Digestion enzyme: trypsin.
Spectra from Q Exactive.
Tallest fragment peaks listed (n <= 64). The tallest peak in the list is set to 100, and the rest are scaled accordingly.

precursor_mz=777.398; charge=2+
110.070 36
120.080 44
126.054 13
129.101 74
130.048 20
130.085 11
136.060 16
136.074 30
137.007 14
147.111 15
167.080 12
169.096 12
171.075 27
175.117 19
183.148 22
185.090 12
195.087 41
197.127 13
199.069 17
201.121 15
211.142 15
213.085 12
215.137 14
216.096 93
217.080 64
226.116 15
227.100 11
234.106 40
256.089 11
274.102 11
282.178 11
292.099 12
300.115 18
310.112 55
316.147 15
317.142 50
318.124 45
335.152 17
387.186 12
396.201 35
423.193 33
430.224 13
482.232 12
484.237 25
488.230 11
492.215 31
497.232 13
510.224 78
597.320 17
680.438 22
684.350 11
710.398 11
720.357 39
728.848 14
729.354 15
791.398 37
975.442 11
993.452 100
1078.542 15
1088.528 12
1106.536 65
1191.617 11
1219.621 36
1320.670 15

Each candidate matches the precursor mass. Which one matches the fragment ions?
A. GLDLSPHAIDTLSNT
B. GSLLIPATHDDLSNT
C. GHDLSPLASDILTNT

GHDLSPLASDILTNT, labeled C. Compare the matched b and y ions: 5 for A, 2 for B and 14 for C.

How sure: confident, 99%
Peak assignments: 110.070 (imm. H); 167.080 (int. SP-H2O); 183.148 (int. PL-CO); 185.090 (int. SP); 195.087 (b2+); 197.127 (int. LT-H2O); 201.121 (int. LS); 211.142 (int. PL); 215.137 (int. LT); 216.096 (y2-H2O+); 217.080 (y2-NH3+); 234.106 (y2+); 256.089 (int. ASD-H2O); 274.102 (int. ASD); 282.178 (int. PLA); 292.099 (b3-H2O+); 310.112 (b3+); 316.147 (int. DLS); 317.142 (y3-H2O+); 318.124 (y3-NH3+); 335.152 (y3+); 387.186 (int. LASD); 396.201 (b8++); 423.193 (b4+); 430.224 (y4-H2O+); 482.232 (a5+); 484.237 (int. PLASD); 488.230 (b10-H2O++); 492.215 (b5-H2O+); 497.232 (b10++); 510.224 (b5+); 597.320 (int. PLASDI); 720.357 (b7+); 791.398 (b8+); 975.442 (b10-H2O+); 993.452 (b10+); 1078.542 (a11+); 1088.528 (b11-H2O+); 1106.536 (b11+); 1191.617 (a12+); 1219.621 (b12+); 1320.670 (b13+)